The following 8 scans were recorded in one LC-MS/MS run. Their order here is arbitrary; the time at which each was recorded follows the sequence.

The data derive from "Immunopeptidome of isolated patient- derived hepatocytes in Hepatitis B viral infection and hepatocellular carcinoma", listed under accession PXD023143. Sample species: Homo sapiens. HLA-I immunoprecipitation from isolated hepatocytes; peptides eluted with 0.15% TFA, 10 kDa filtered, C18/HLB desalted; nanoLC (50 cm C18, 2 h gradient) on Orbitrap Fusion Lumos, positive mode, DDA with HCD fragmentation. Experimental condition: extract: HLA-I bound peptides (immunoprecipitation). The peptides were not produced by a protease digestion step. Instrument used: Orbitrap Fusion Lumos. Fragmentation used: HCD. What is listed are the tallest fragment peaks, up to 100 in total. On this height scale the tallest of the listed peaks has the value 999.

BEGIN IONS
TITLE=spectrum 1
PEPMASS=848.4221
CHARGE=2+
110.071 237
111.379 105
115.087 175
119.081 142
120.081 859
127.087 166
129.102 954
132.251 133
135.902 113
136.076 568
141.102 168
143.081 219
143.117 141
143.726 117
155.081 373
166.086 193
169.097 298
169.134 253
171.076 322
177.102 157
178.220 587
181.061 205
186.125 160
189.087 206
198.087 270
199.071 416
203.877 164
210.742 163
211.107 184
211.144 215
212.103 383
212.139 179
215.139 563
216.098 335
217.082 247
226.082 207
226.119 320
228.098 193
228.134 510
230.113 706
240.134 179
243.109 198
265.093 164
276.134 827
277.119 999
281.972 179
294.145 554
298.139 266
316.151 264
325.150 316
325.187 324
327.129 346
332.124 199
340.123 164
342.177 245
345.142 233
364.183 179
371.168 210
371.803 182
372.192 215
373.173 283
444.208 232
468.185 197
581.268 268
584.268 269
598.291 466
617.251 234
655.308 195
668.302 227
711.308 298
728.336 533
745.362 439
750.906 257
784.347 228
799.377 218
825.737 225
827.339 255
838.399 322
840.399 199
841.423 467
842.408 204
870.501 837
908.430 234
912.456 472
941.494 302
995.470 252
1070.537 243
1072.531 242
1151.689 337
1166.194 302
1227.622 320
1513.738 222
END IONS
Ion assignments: {"y1 +F": 166.086, "y2 +Q": 294.145, "y8": 838.399, "b2 +LN": 228.134, "b3 +N": 342.177, "b5 +QQ": 598.291, "b6 +F": 745.362, "y2-H2O": 276.134, "y2-NH3": 277.119, "b2-NH3": 211.107, "b3-NH3": 325.150, "b5-NH3": 581.268, "b6-NH3": 728.336, "b7-NH3": 841.423, "b8-NH3": 912.456, "b14-NH3": 1513.738, "internal AGT-H2O": 212.103, "internal AGT": 230.113, "internal TVD-H2O": 298.139, "internal TVD": 316.151, "internal DTQ-H2O": 327.129, "internal DTQ": 345.142, "internal NQQ": 371.168, "internal GTVD": 373.173, "internal VDTQ": 444.208, "imm(F)": 120.081}
Rank 1: LNNQQFLAGTVDTQF (0.99)
Retention time: 78.4 min

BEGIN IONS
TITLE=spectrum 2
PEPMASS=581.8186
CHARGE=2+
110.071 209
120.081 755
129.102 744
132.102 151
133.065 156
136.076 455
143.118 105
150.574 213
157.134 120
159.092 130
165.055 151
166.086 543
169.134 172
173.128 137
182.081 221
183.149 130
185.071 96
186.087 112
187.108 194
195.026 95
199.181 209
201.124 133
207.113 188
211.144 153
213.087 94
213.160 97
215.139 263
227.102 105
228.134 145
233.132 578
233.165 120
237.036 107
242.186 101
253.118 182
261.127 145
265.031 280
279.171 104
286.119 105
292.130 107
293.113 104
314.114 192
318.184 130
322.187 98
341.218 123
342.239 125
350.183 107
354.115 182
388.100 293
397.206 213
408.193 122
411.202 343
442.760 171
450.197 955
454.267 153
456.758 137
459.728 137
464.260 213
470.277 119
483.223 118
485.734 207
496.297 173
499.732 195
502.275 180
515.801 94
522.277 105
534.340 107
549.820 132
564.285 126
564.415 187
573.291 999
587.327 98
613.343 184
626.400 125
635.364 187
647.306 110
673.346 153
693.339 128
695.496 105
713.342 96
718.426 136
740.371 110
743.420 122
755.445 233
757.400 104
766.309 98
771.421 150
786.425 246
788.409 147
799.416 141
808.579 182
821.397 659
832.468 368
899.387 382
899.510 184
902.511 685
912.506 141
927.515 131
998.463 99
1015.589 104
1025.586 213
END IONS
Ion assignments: {"y1 +I": 132.102, "y3 +PL": 342.239, "y5 +RQ": 626.400, "y6 +E": 755.445, "y7 +F": 902.511, "y8 +L": 1015.589, "b2 +M[Oxidation]L": 261.127, "b3 +F": 408.193, "b5 +ER": 693.339, "b6 +Q": 821.397, "b6++": 411.202, "b7++ +P": 459.728, "b6-CH4SO": 757.400, "a2": 233.132, "precursor-CH4SO++": 549.820, "imm(F)": 120.081}
Rank 1: M[Oxidation]LFERQPLI (0.99)
Retention time: 67.0 min

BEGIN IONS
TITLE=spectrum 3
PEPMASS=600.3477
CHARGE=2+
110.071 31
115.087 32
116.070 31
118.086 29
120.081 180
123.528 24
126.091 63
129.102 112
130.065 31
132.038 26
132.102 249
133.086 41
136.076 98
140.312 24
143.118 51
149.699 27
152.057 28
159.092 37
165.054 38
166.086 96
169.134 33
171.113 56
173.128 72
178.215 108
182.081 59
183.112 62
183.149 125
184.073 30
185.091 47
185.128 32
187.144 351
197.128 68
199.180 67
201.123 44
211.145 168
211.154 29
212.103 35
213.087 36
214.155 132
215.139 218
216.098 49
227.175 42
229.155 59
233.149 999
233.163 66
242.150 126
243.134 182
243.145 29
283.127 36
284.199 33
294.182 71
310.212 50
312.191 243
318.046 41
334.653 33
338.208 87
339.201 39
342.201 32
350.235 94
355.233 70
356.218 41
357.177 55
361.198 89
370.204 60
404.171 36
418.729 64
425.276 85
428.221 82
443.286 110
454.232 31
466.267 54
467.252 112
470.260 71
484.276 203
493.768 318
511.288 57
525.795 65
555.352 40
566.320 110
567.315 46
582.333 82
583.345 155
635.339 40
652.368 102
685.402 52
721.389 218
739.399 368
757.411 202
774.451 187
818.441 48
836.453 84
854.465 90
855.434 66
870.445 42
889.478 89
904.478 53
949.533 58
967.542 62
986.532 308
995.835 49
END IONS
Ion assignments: {"y1 +L": 132.102, "y2 +T": 233.149, "y4 +PI": 443.286, "b2 +QL": 242.150, "b3 +I": 355.233, "b4 +E": 484.276, "b5 +V": 583.345, "b7 +SS": 757.411, "b8 +P": 854.465, "b9 +I": 967.542, "y2-H2O": 215.139, "y4-H2O": 425.276, "b3-NH3": 338.208, "b4-H2O": 466.267, "b4-NH3": 467.252, "b5-NH3": 566.320, "b6-H2O": 652.368, "b7-H2O": 739.399, "b8-H2O": 836.453, "b9-H2O": 949.533, "a2": 214.155, "a5": 555.352, "internal PIT-H2O": 294.182, "internal PIT": 312.191, "internal IEV": 342.201, "internal LIE": 356.218}
Rank 1: QLIEVSSPITL (0.99)
Retention time: 86.6 min

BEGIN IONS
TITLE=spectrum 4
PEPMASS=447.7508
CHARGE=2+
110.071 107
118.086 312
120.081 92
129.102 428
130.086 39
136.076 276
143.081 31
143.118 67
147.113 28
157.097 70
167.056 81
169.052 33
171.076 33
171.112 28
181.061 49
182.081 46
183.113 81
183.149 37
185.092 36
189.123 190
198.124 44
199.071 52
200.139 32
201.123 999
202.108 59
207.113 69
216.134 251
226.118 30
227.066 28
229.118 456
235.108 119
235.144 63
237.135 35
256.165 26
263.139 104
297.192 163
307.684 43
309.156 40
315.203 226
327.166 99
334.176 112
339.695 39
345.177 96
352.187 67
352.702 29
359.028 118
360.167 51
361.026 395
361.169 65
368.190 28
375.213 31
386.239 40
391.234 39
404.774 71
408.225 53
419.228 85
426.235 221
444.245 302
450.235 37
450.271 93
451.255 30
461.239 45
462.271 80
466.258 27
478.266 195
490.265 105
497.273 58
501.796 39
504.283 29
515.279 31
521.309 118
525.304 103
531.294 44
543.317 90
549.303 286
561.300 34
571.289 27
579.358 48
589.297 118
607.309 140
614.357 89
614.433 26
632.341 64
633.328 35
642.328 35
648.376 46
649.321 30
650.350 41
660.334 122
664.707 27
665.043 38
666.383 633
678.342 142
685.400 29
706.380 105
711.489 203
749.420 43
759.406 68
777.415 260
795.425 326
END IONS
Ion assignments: {"y1 +V": 118.086, "y2 +A": 189.123, "y3 +Y": 352.187, "y4 +V": 451.255, "y6 +SK": 666.383, "y7 +E": 795.425, "b2 +VE": 229.118, "b4 +SK": 444.245, "b5 +V": 543.317, "b6 +Y": 706.380, "b7 +A": 777.415, "y2-H2O": 171.112, "y3-H2O": 334.176, "y6-H2O": 648.376, "b4-H2O": 426.235, "b5-H2O": 525.304, "b6-NH3++": 345.177, "b7-H2O": 759.406, "a2": 201.123, "a7": 749.420, "internal SK-H2O": 198.124, "internal YA-CO": 207.113, "internal SK": 216.134, "internal YA": 235.108, "internal VY-CO": 235.144, "internal VY": 263.139, "internal SKV-H2O": 297.192, "internal SKV": 315.203, "internal KVY": 391.234, "internal KVYA": 462.271, "internal SKVY": 478.266, "imm(Y)": 136.076}
Rank 1: VESKVYAV (0.99)
Retention time: 39.9 min

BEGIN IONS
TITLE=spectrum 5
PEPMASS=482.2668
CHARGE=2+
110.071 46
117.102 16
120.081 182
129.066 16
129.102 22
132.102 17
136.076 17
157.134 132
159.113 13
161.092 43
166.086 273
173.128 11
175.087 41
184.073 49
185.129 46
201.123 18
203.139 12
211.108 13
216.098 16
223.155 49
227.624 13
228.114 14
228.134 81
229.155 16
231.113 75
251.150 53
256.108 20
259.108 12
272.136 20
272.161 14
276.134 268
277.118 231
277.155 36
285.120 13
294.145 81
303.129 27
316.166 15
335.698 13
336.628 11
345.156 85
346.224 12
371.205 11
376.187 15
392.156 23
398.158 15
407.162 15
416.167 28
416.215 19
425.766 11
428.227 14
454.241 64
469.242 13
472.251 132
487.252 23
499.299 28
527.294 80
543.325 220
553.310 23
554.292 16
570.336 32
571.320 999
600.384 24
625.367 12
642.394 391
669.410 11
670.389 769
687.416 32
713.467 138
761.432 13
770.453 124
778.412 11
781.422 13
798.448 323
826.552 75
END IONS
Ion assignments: {"y1 +F": 166.086, "y2 +Q": 294.145, "b2 +RD": 272.136, "b3 +V": 371.205, "b4 +T": 472.251, "b5 +V": 571.320, "b6 +V": 670.389, "b6++": 335.698, "b7 +Q": 798.448, "y2-H2O": 276.134, "y2-NH3": 277.118, "y3-NH3": 376.187, "b4-H2O": 454.241, "b4-H2O++": 227.624, "b4-NH3++": 228.114, "b5-H2O": 553.310, "b5-NH3": 554.292, "b5-H2O++": 277.155, "b7-NH3": 781.422, "a5": 543.325, "a6": 642.394, "a7": 770.453, "internal VT-CO": 173.128, "internal VT": 201.123, "internal VQ": 228.134, "imm(F)": 120.081}
Rank 1: RDVTVVQF (0.99)
Retention time: 58.4 min

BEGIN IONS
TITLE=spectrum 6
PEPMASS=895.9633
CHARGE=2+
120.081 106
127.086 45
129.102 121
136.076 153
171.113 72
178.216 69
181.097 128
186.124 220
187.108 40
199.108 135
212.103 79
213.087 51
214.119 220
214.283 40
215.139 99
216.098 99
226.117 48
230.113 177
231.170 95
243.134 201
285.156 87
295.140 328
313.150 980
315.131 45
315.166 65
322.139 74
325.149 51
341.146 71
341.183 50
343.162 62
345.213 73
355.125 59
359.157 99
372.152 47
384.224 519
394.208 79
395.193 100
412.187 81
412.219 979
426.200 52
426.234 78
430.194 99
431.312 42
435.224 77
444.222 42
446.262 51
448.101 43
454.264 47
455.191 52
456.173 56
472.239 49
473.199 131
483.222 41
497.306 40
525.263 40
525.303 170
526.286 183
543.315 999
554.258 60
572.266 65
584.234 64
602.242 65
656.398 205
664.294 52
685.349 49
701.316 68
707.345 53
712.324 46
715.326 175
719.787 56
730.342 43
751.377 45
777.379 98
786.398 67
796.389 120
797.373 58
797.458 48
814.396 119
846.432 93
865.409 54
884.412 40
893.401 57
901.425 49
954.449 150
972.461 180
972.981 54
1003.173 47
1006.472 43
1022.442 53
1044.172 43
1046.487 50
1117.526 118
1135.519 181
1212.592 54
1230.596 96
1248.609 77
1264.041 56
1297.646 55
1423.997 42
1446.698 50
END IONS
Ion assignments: {"y2 +VI": 231.170, "y3 +N": 345.213, "y4 +T": 446.262, "y5 +P": 543.315, "y6 +I": 656.398, "b2 +IE": 243.134, "b4 +TQ": 472.239, "b7 +AGD": 715.326, "b8 +V": 814.396, "b9 +S": 901.425, "b10 +A": 972.461, "b11 +Y": 1135.519, "b12 +I": 1248.609, "b14 +PT": 1446.698, "y5-H2O": 525.303, "y5-NH3": 526.286, "b5-H2O": 525.263, "b8-H2O": 796.389, "b8-NH3": 797.373, "b10-H2O": 954.449, "b11-H2O": 1117.526, "b12-H2O": 1230.596, "a2": 215.139, "a8": 786.398, "internal PTN-H2O": 295.140, "internal PTN": 313.150, "internal TNV": 315.166, "internal SAY": 322.139, "internal ETQ-H2O": 341.146, "internal AGDV": 343.162, "internal ETQ": 359.157, "internal QAGD": 372.152, "internal PTNV": 412.219, "internal IPTN": 426.234, "internal ETQA": 430.194, "internal SAYI": 435.224, "imm(Y)": 136.076}
Rank 1: IETQAGDVSAYIPTNVI (0.99)
Retention time: 84.5 min

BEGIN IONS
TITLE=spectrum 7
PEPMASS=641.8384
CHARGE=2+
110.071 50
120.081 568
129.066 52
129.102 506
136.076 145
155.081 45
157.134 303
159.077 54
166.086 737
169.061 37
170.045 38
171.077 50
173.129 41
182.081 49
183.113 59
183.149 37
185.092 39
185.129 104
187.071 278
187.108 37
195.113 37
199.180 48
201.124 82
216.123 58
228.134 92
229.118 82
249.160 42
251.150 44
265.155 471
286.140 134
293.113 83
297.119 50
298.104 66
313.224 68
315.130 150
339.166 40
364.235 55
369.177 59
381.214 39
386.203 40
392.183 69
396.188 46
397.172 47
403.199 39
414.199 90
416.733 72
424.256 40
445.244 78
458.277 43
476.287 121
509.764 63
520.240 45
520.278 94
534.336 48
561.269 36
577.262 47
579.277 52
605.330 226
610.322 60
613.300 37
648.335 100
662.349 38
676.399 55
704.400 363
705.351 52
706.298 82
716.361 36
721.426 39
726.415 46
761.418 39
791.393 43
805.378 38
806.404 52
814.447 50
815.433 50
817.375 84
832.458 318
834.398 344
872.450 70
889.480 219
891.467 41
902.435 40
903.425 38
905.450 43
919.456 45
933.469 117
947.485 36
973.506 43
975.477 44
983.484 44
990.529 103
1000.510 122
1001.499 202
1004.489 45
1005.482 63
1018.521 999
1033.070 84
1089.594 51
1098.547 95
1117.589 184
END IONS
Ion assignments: {"y1 +F": 166.086, "y2 +V": 265.155, "y5 +QGE": 579.277, "y9": 1098.547, "b2 +AL": 185.129, "b3 +K": 313.224, "b4 +Y": 476.287, "b5 +E": 605.330, "b6 +V": 704.400, "b7 +Q": 832.458, "b7++": 416.733, "b8 +G": 889.480, "b8++": 445.244, "b9 +E": 1018.521, "b9++": 509.764, "b10 +V": 1117.589, "y5-H2O": 561.269, "b4-H2O": 458.277, "b7-H2O": 814.447, "b7-NH3": 815.433, "b8-NH3": 872.450, "b9-H2O": 1000.510, "b9-NH3": 1001.499, "a2": 157.134, "a6": 676.399, "a9": 990.529, "a10": 1089.594, "internal GE-CO": 159.077, "internal GE-H2O": 169.061, "internal GE": 187.071, "internal EV-CO": 201.124, "internal VQ": 228.134, "internal EV": 229.118, "internal GEV": 286.140, "internal YE": 293.113, "internal QGE-H2O": 297.119, "internal QGE": 315.130, "internal YEV": 392.183, "internal EVQG": 414.199, "internal YEVQ": 520.240, "internal KYEV": 520.278, "imm(F)": 120.081, "imm(Y)": 136.076}
Rank 1: ALKYEVQGEVF (0.99)
Retention time: 62.8 min

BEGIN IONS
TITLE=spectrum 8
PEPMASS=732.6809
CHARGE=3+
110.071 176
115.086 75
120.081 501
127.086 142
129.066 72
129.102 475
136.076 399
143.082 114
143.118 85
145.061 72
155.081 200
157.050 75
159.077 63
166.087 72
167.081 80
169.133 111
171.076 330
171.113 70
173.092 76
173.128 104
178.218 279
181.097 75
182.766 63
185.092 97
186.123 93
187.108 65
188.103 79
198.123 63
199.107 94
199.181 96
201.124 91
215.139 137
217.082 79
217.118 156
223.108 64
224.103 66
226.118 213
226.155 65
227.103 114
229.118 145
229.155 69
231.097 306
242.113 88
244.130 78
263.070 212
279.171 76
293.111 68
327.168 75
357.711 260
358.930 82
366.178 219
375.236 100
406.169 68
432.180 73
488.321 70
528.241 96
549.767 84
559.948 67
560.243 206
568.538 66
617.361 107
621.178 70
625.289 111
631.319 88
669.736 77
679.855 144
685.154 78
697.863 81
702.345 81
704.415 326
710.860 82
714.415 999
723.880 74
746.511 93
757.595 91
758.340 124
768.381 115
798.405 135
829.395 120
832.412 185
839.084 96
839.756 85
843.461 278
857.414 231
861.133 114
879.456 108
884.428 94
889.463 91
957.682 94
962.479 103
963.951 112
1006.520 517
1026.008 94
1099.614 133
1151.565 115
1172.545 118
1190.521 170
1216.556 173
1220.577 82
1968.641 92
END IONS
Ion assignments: {"y3 +SRL": 375.236, "y4 +I": 488.321, "y5 +E": 617.361, "y6 +P": 714.415, "y6++": 357.711, "y7 +E": 843.461, "y8 +Y": 1006.520, "b7": 758.340, "b8 +V": 857.414, "b10++ +M[Oxidation]D": 560.243, "b11 +A": 1190.521, "imm(H)": 110.071, "imm(F)": 120.081, "imm(Y)": 136.076}
Rank 1: FDHSGTLVM[Oxidation]DAYEPEISRL (0.99)
Retention time: 68.6 min